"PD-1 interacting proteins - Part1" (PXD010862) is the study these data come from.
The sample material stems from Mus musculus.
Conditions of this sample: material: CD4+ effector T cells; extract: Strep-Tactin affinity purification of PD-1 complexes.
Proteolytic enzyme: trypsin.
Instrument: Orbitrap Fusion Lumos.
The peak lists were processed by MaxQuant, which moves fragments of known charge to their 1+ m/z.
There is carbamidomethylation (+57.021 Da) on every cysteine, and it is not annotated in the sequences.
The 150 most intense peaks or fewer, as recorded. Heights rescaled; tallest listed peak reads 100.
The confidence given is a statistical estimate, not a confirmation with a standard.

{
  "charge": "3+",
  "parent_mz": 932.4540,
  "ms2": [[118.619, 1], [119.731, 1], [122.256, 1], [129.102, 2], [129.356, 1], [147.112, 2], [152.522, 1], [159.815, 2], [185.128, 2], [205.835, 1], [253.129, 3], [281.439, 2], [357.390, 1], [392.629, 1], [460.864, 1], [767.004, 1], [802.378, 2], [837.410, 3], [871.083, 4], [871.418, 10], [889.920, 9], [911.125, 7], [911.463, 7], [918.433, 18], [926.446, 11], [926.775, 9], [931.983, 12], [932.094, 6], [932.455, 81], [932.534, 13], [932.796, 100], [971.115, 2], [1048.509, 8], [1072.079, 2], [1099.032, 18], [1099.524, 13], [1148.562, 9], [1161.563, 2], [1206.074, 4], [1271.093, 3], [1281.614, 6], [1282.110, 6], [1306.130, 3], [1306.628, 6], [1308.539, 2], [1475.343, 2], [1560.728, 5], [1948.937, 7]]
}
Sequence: LAAEDVTFIGPDTHAIQAM(ox)GDKIESK, carrying a sodium ion in place of a proton (+21.982 Da) at an undetermined site
Estimated probability: 0.40
Observed mass: 2794.340 Da
Fragment matches:
147.112 → y1+ +K
889.920 → y16++
918.433 → y17++ +G
1948.937 → y18+ +I
1048.509 → y19++ +F
1099.032 → y20++ +T
1148.562 → y21++ +V
1206.074 → y22++ +D
1306.130 → y24++ +AE
871.083 → y24+++
185.128 → b2+ +LA
1560.728 → b15+
837.410 → b16++ +I
1281.614 → b24++
129.102 → y1-H2O+
911.125 → prec-CH4SO+++
926.446 → prec-H2O+++
932.455 → prec+++
871.418 → y24+++ iso1
911.463 → prec-CH4SO+++ iso1
926.775 → prec-H2O+++ iso1
932.796 → prec+++ iso1
1099.524 → y20++ iso1
1282.110 → b24++ iso1
1306.628 → y24++ iso1